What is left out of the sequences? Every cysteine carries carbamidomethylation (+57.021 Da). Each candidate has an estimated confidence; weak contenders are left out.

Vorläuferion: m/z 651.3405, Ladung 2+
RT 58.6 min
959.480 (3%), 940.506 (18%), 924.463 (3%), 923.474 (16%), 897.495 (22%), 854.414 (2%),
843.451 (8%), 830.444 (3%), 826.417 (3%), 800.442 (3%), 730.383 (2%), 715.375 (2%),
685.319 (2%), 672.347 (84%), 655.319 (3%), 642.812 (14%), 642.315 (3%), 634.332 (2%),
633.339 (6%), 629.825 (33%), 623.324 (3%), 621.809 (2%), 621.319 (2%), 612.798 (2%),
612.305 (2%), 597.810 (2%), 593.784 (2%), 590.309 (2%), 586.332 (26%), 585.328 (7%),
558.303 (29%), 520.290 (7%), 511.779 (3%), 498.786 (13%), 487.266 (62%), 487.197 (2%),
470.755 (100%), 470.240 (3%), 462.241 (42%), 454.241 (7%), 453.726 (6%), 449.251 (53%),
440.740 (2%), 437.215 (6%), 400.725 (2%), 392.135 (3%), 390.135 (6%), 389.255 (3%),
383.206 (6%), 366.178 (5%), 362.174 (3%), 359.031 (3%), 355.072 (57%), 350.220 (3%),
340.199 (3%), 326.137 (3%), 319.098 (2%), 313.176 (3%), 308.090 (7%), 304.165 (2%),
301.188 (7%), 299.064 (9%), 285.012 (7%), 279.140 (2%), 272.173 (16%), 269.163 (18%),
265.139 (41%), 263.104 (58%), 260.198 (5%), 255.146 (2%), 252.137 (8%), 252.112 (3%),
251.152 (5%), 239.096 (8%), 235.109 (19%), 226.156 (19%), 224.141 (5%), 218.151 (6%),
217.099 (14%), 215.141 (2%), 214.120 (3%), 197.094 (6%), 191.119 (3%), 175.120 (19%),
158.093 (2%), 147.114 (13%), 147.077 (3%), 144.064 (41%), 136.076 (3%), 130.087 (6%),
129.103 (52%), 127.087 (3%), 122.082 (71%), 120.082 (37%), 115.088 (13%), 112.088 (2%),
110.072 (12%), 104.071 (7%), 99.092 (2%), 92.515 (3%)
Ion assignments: 112.088 = immonium R-NH3 | 120.082 = immonium F | 158.093 = y1-NH3 | 175.120 = y1 | 235.109 = a2 | 263.104 = b2 | 269.163 = internal PK(+43.01) | 362.174 = b3 | 383.206 = internal PK(+43.01)N | 454.241 = internal PK(+43.01)NA | 462.241 = y8-NH3++ | 470.240 = y4-NH3 | 470.755 = y8++ | 487.266 = y4 | 511.779 = y9-NH3++ | 520.290 = y9++ | 558.303 = y5 | 655.319 = y6-NH3 | 672.347 = y6 | 826.417 = y7-NH3 | 843.451 = y7 | 923.474 = y8-NH3 | 940.506 = y8
Ranking:
1. FDVPK(+43.01)NAPTNR | good, 90%
Modified residues: carbamylation on K5; Theoretical neutral mass: 1300.6524 Da; Precursor mass error: +10.8 ppm; Explained intensity: 43%; Backbone bonds with an ion: 7 of 10; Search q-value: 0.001

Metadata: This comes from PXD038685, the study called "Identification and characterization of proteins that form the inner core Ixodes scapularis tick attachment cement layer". Species listed for the study: Ixodes scapularis and Oryctolagus cuniculus. Experimental condition: extract: urea protein extract, trypsin digest. enzyme=trypsin. Acquisition was done on Q Exactive HF.